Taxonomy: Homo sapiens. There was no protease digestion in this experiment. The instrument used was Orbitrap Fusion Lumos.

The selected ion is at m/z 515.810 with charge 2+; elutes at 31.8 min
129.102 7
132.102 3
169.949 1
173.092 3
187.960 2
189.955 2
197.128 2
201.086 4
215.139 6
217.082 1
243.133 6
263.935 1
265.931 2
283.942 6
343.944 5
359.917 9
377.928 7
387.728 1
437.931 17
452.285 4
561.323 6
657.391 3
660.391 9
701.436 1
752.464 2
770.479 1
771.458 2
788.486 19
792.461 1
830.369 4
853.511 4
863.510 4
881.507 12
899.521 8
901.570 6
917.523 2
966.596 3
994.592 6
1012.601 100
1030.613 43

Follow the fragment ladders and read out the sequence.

Precursor m/z 515.810 at 2+ works out to 1029.605 Da neutral mass.

y series (read from the C-terminus; start 19.018, water plus a proton):
y1 132.102: +113.084 = L/I
y? 561.323: +429.221 = a stretch that the mass alone does not identify
y? 660.391: +99.068 = V
y? 788.486: +128.095 = K
y? 901.570: +113.084 = L/I
From the last y ion up to MH+: 129.04 = E

The b series goes from the N-terminus, and its starting value is a proton (1.007):
b2 243.133: +242.126 = a gap consistent with E + L/I, or K + N
b? 770.479: +527.346 = a stretch that the mass alone does not identify
b? 899.521: +129.042 = E
Beyond the last b ion, up to the whole peptide (MH+, less water): 113.08 = L/I

Joining the ladders at b 770.479 and y 561.323: 300.18 = a stretch that the mass alone does not identify

Reading, N- to C-terminus: ELKV<300.18>EL (unresolved stretches are given as masses). L is written for L/I.

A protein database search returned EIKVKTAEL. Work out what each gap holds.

KTA weighs 300.180, for the gap of 300.18.
Whole peptide: calculated 1029.607 Da, measured 1029.605.

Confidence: almost certain, 99%
Assigned peaks:
132.102 → y1
215.139 → a2
243.133 → b2
452.285 → b4-H2O
561.323 → y5
660.391 → y6
752.464 → b7-H2O
770.479 → b7
771.458 → y7-NH3
788.486 → y7
881.507 → b8-H2O
899.521 → b8
901.570 → y8
1030.613 → precursor